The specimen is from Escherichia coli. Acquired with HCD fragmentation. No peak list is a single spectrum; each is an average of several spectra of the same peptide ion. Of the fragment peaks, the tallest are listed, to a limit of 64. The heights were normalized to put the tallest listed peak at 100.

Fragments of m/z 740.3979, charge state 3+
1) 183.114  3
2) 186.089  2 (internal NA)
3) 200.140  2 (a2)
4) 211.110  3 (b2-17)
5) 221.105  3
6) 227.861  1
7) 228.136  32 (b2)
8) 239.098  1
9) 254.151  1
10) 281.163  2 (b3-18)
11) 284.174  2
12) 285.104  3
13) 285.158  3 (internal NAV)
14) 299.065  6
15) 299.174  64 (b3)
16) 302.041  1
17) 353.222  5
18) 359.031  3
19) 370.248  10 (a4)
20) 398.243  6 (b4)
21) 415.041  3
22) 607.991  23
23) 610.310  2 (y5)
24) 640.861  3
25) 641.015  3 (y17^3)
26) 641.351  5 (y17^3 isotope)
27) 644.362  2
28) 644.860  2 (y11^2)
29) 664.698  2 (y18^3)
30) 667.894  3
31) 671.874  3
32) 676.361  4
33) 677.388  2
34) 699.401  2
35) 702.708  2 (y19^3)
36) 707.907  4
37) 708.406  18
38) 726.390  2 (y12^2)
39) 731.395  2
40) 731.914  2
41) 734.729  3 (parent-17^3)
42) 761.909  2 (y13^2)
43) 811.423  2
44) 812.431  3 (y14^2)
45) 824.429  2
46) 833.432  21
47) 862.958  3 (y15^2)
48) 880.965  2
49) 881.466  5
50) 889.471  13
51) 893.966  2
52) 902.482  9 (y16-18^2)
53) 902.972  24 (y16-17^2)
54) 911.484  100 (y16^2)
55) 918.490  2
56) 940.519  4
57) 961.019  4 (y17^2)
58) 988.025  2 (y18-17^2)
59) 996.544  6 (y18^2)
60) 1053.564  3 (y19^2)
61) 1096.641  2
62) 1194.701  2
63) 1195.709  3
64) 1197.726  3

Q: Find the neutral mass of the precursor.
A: 2218.172 Da, which is the difference m/z − 1.00728 multiplied by 3.

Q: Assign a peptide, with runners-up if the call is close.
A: LNAVPTTAYPTPARRPHNSR, very high, 99%